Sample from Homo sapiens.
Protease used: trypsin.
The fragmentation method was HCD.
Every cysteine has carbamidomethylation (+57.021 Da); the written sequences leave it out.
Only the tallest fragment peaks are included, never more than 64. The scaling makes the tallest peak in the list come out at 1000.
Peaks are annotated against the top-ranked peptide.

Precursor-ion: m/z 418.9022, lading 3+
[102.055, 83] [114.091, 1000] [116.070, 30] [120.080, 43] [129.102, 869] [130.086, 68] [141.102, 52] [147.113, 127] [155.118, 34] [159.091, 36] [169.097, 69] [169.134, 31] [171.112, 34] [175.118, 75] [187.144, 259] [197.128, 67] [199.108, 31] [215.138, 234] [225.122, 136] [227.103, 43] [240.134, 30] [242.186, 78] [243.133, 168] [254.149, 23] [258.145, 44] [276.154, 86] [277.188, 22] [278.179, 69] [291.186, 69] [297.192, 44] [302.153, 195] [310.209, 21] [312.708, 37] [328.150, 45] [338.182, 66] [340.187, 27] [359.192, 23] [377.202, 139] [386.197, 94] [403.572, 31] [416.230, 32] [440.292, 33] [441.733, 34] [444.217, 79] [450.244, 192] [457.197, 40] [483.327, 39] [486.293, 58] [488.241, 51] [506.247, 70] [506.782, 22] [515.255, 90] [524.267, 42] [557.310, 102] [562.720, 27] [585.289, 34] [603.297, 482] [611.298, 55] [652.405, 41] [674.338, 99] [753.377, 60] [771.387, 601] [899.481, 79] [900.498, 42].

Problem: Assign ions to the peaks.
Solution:
147.113 y1
276.154 y2
377.202 y3
506.247 y4
603.297 y5
302.153 y5²⁺
674.338 y6
771.387 y7
386.197 y7²⁺
899.481 y8
450.244 y8²⁺
506.782 y9²⁺
557.310 y10²⁺
243.133 b2
291.186 b5²⁺
652.405 b6
129.102 y1-H2O
130.086 y1-NH3
258.145 y2-H2O
359.192 y3-H2O
585.289 y5-H2O
753.377 y7-H2O
441.733 y8-NH3²⁺
225.122 b2-H2O
114.091 a1
215.138 a2
141.102 int PA-CO
169.097 int PA
199.108 int PE-CO
227.103 int PE
242.186 int IK
297.192 int KPA
328.150 int PET
102.055 imm E

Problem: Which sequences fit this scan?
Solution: [+42.0106]-VTIKPAPETEK, probability 99%